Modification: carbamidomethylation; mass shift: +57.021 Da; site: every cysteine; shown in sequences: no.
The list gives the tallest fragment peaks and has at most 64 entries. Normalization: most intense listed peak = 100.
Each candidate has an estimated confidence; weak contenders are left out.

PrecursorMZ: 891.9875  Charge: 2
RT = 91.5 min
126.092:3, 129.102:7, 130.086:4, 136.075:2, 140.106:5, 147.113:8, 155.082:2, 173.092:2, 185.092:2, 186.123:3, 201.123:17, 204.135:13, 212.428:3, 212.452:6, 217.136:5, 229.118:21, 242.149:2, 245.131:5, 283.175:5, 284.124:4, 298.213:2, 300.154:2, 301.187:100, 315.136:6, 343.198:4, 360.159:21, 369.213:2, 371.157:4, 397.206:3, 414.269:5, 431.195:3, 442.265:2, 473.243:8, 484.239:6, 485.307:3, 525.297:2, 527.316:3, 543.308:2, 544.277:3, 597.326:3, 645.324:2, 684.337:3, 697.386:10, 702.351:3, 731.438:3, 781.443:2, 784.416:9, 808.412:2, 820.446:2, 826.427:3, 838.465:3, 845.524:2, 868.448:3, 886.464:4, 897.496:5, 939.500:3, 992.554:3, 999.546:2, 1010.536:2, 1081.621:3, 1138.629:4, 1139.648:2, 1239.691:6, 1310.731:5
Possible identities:
1. DIMLATGK(prop)LSPDAIPGK [0.90]
PTMs: propionylation on K8; Chemical formula: C79H135N19O25S; Taxon: Mus musculus; Measured neutral mass: 1781.960 Da
Fragment matches: {"y1-18": 129.102, "y1-17": 130.086, "y1": 147.113, "internal PG": 155.082, "internal AT": 173.092, "internal SP": 185.092, "y2-18": 186.123, "a2": 201.123, "y2": 204.135, "internal IM-28": 217.136, "b2": 229.118, "internal GK(prop)": 242.149, "internal IM": 245.131, "y3-18": 283.175, "internal PDA": 284.124, "internal K(prop)L": 298.213, "internal DAI": 300.154, "y3": 301.187, "internal TGK(prop)": 343.198, "b3": 360.159, "internal SPDA": 371.157, "internal PDAI": 397.206, "y4": 414.269, "internal GK(prop)LS": 442.265, "b4": 473.243, "y5": 485.307, "b5": 544.277, "b6": 645.324, "b7-18": 684.337, "y7": 697.386, "b7": 702.351, "y8": 784.416, "b8-18": 868.448, "b8": 886.464, "y9": 897.496, "b9": 999.546, "y10": 1081.621, "y11": 1138.629, "y12": 1239.691, "y13": 1310.731}

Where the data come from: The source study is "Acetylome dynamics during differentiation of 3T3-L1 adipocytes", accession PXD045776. The sample analysed here came from Mus musculus. Experimental condition: strain: 3T3-L1; material: differentiating adipocyte cells; extract: acetyl-lysine peptide immunoaffinity enrichment. Enzyme: trypsin. Measured on Q Exactive HF.